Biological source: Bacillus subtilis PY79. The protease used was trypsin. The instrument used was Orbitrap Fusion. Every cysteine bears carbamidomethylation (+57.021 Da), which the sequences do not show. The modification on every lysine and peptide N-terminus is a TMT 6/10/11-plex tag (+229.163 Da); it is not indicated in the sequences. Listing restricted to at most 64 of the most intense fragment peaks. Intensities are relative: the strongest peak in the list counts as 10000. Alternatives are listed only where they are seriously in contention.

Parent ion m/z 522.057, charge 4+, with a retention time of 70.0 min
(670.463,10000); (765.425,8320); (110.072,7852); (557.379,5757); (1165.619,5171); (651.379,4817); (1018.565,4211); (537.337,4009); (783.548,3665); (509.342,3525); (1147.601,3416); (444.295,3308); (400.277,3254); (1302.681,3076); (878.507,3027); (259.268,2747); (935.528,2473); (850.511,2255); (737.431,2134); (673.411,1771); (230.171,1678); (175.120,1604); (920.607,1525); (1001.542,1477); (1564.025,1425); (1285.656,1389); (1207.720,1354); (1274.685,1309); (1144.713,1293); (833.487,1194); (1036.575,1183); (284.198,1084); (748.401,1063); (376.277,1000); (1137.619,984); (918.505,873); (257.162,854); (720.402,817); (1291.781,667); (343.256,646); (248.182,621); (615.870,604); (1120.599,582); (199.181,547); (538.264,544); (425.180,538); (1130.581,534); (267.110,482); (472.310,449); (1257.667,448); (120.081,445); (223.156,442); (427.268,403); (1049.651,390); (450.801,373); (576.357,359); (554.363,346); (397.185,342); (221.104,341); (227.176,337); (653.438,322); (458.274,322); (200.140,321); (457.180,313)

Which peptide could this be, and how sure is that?
LGHNNIGTEHILLGLVR
Conf.: 99%

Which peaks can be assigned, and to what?
imm H = 110.07, y1 = 175.12, internal-IL-CO = 199.18, internal-IL = 227.18, whole tag = 230.17, y2-NH3 = 257.16, internal-EH = 267.11, internal-LLG = 284.20, b1 = 343.26, b2 = 400.28, internal-GTEH = 425.18, y4-NH3 = 427.27, y4 = 444.30, a3 = 509.34, b3 = 537.34, y5 = 557.38, b4 = 651.38, y6-NH3 = 653.44, y6 = 670.46, a5 = 737.43, b5-NH3 = 748.40, b5 = 765.43, y7 = 783.55, a6 = 850.51, b6 = 878.51, b7-NH3 = 918.51, y8 = 920.61, b7 = 935.53, b8-H2O = 1018.57, b8 = 1036.58, y9 = 1049.65, a9 = 1137.62, b9-H2O = 1147.60, b9 = 1165.62, y11 = 1207.72, a10 = 1274.69, b10-NH3 = 1285.66, b10 = 1302.68

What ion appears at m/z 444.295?
m/z 444.295 is y4: the last 4 residues (GLVR), charge 1+.

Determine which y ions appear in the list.
y1, y4, y5, y6, y7, y8, y9 and y11.

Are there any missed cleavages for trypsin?
It has none.

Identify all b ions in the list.
b1, b2, b3, b4, b5, b6, b7, b8, b9 and b10.